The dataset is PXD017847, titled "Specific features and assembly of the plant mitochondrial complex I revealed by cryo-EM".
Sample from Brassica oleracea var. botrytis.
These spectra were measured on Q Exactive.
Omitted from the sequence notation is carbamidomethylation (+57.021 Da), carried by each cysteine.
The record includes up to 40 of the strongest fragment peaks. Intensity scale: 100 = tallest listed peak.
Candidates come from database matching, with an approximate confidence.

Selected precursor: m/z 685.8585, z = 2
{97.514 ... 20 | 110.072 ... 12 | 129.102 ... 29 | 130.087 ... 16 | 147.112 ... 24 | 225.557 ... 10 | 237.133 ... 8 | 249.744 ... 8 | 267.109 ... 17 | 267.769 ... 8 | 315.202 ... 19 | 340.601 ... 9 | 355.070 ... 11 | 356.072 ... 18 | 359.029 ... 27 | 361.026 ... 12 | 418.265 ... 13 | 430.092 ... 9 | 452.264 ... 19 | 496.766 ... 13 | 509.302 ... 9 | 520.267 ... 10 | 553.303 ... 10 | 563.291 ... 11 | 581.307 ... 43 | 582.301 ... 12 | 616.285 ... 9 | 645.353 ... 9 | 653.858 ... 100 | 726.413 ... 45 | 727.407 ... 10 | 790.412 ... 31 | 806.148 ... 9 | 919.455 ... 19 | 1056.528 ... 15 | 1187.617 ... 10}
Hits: no peptide assigned